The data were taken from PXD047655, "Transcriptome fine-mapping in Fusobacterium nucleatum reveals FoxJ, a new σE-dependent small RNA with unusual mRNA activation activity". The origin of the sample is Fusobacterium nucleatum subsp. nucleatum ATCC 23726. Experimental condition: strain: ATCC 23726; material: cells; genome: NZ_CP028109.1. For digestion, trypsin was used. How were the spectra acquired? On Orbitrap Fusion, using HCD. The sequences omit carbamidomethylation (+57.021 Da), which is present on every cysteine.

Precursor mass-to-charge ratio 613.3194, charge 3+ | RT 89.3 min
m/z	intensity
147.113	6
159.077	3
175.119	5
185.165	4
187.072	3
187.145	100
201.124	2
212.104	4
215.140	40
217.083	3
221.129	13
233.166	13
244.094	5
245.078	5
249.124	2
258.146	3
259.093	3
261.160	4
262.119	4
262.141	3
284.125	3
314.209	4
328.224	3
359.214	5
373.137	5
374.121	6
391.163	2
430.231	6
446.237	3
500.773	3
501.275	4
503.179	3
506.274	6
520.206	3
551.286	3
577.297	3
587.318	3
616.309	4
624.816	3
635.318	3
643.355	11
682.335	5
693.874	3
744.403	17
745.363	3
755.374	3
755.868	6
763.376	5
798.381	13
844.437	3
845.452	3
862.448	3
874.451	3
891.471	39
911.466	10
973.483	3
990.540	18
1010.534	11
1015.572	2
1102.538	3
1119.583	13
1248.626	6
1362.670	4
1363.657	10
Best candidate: TIIFDEEVFTGRPADK
Probability: 0.99
Alternatives: none in contention
Mods: none; Chemical formula: C83H128N20O27; Bonds covered: 12 of 15
Explained peaks:
* 147.11 = y1
* 262.14 = y2
* 430.23 = y4
* 643.36 = y6
* 744.40 = y7
* 891.47 = y8
* 446.24 = y8++
* 990.54 = y9
* 1119.58 = y10
* 1248.63 = y11
* 624.82 = y11++
* 1363.66 = y12
* 682.34 = y12++
* 755.87 = y13++
* 215.14 = b2
* 328.22 = b3
* 874.45 = y8-NH3
* 551.29 = y10-H2O++
* 616.31 = y11-NH3++
* 187.15 = a2
* 159.08 = int. TG
* 187.07 = int. AD
* 217.08 = int. DE-CO
* 221.13 = int. FT-CO
* 233.17 = int. IF-CO
* 245.08 = int. DE
* 249.12 = int. FT
* 259.09 = int. EE
* 261.16 = int. IF
* 284.13 = int. PAD
* 374.12 = int. DEE